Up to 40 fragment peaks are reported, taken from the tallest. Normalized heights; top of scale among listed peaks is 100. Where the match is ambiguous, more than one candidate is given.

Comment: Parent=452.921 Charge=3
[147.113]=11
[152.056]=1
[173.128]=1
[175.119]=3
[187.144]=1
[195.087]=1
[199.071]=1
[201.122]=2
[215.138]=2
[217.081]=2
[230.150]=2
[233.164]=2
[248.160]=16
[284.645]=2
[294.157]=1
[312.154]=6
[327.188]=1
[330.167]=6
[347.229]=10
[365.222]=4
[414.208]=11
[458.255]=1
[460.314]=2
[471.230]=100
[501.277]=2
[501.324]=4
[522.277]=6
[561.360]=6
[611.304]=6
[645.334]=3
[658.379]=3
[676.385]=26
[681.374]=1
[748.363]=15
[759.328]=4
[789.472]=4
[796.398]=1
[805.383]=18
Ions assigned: 147.113 [y1] | 173.128 [VT-CO internal] | 187.144 [TI-CO internal] | 199.071 [N(+0.98)T-H2O internal] | 201.122 [VT internal] | 215.138 [TI internal] | 217.081 [N(+0.98)T internal] | 230.150 [y2-H2O] | 248.160 [y2] | 284.645 [b6++] | 312.154 [IN(+0.98)T-H2O internal] | 330.167 [IN(+0.98)T internal] | 347.229 [y3] | 414.208 [b4] | 460.314 [y4] | 471.230 [b5] | 561.360 [y5] | 658.379 [y6-H2O] | 676.385 [y6] | 681.374 [b7] | 789.472 [y7] | 796.398 [b8]
Matches: {"RAADGPIN(+0.98)TIVTK": "secure, 99%"}
Modified residues: deamidation on N8
Chemical formula: C58H101N17O20
Theoretical neutral mass: 1355.7409 Da
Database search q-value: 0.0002
Species: Caenorhabditis elegans
Order not shown by the fragments: R1-D4

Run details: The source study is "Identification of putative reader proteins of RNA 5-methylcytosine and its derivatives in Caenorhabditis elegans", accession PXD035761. The specimen is from Caenorhabditis elegans. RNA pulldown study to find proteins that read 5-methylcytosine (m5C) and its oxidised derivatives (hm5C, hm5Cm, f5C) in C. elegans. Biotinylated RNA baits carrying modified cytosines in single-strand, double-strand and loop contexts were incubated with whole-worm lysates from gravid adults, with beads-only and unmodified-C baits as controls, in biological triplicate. Recorded for this sample: material: whole worm lysate, RNA bait pulldown; time: gravid adult; medium: NGM plates with E. coli HB101. Proteins were subjected to digestion with trypsin. The spectra were recorded on Q Exactive. These are deconvoluted peaks, so an ion of higher charge, the precursor included, can appear at its 1+ m/z.